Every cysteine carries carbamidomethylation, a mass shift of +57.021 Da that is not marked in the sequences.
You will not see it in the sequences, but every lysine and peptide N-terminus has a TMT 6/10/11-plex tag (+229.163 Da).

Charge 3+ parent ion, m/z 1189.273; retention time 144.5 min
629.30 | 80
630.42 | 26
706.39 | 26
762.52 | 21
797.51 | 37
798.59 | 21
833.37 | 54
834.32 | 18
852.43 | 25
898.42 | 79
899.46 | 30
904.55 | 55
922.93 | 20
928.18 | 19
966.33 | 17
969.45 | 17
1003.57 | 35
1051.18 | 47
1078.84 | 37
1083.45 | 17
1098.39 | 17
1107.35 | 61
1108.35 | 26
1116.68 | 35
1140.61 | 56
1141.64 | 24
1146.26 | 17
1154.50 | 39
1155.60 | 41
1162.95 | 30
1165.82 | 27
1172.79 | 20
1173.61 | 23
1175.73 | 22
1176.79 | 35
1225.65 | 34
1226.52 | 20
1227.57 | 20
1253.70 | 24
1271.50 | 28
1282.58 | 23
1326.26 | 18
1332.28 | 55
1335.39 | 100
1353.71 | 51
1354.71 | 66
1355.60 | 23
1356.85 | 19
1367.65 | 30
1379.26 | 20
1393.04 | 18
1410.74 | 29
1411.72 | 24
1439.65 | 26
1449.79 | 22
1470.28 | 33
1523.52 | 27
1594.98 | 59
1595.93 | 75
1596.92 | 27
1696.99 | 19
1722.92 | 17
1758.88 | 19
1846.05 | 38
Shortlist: {"AAEGAPGDGQAAQGPTISYPMLLHVAAQIASGMR": "strong, 90%"}
Modifications: only the fixed ones; Chemical formula: C151[13C]4H250N43[15N]O48S2; Explained intensity: 46%; Bonds covered: 15 of 33; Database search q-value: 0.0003; Source protein: Epithelial discoidin domain-containing receptor 1 (DDR1, Q08345); Stretches of unproven order: A1-A5, P6-D8, G9-Q10, P15-Y19, P20-L22, Q28-I29, A30-R34
Identified fragments: b5 at 629.30 | b5 iso1 at 630.42 | y7 at 762.52 | y8 at 833.37 | y8 iso1 at 834.32 | b17-H2O++ at 852.43 | b8 at 898.42 | b8 iso1 at 899.46 | y9 at 904.55 | y10 at 1003.57 | y20++ at 1078.84 | b10 at 1083.45 | y21++ at 1107.35 | y11 at 1140.61 | y11 iso1 at 1141.64 | b11 at 1154.50 | b12 at 1225.65 | b12 iso1 at 1226.52 | y12 at 1253.70 | b24++ at 1282.58 | b13 at 1353.71 | b26++ at 1367.65 | b14 at 1410.74 | b14 iso1 at 1411.72 | b29++ at 1523.52 | y15 at 1594.98

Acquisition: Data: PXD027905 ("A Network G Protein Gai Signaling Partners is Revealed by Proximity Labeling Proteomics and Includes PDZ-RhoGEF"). Sample: Homo sapiens. The peptides result from digestion with trypsin. The measurements used Orbitrap Fusion as the mass spectrometer and CID for fragmentation. Fragment masses are of low resolution, good to about 0.5 m/z.